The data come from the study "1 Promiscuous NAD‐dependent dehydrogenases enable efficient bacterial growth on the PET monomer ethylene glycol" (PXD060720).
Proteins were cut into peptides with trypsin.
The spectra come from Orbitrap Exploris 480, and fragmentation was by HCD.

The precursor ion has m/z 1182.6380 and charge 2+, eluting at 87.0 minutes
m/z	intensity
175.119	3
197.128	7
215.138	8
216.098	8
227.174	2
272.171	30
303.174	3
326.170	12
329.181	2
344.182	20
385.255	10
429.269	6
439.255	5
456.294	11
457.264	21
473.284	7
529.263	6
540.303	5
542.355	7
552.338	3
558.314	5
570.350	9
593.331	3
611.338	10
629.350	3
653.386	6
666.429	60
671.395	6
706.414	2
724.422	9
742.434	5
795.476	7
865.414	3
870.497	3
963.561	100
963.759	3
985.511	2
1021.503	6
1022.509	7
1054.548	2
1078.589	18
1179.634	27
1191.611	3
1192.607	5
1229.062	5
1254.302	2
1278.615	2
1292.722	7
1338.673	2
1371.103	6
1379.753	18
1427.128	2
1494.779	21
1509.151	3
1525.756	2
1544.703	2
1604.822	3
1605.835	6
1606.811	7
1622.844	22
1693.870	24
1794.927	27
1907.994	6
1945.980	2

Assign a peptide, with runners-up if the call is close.
LTELLTAQDSLTDPAEPIALPR
Confidence: very high, 99%

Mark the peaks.
ion	m/z
y9	963.56
y6	666.43
y2	272.17
y17	1794.93
y11	1179.63
y16	1693.87
y15	1622.84
b4	457.26
y14	1494.78
b3	344.18
y13	1379.75
y10	1078.59
b3-H2O	326.17
y4	456.29
y3	385.26
b7-H2O	724.42
b5	570.35
b2	215.14
a5	542.36
y12	1292.72
b2-H2O	197.13
y7	795.48
a4	429.27
y18	1907.99
b6-H2O	653.39
b6	671.40
y15-H2O M+1	1605.84
b4-H2O	439.26
b7	742.43
y15-H2O	1604.82
b5-H2O	552.34
y1	175.12
b8	870.50
internal LL	227.17
b9	985.51
b10-H2O	1054.55